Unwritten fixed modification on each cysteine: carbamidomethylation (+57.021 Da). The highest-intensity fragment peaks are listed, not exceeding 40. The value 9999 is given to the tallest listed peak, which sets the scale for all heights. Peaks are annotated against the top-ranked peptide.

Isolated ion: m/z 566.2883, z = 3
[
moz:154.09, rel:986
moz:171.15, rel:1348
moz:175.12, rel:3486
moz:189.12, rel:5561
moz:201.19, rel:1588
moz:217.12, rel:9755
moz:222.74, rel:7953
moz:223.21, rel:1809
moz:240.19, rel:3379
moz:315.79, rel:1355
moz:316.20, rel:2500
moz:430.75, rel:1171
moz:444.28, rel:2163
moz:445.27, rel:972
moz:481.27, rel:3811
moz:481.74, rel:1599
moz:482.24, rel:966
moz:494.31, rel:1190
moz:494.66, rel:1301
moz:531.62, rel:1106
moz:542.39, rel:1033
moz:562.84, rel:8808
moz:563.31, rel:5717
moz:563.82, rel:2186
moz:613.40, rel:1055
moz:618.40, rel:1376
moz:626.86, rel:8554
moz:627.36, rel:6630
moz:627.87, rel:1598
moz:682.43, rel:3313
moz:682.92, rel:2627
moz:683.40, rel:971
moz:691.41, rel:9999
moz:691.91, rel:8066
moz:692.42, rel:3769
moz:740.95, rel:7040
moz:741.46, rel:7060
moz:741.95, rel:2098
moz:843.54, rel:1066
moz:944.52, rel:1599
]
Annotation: y1 175.12, y3 444.28, y3^2 222.74, y7^2 430.75, y8^2 481.27, y9^2 562.84, y10^2 626.86, y11^2 691.41, y12^2 740.95, y12^3 494.66, b2 217.12, b3 316.20, y4-NH3 542.39, y5-NH3 613.40, y8-NH3 944.52, a2 189.12
Best candidate: SEVEKYTTEADLRR
ID confidence: secure
Elemental formula: C71H117N21O27 | Monoisotopic mass: 1695.8428 Da | Bonds covered: 8 of 13 | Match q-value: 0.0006 | From protein: Uncharacterized protein (CHLRE_12g493950v5, A8JDP6) | Position in protein: 98-111 | Order not shown by the fragments: S1-E2, T8-D11, L12-R13

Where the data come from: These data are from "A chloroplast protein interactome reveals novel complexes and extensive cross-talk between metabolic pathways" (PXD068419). The sample under study is from Chlamydomonas reinhardtii. Recorded for this sample: material: cells; genotype: expressing Venus-3xFLAG-tagged chloroplast protein; treatment: anti-FLAG affinity purification; medium: TP medium, air bubbling, 150 umol photons m-2 s-1 light; extract: FLAG pull-down eluate, in-gel tryptic digest. Cleavage enzyme: trypsin. The instrument was Orbitrap Fusion Lumos. Expect fragment mass errors of up to 0.5 m/z.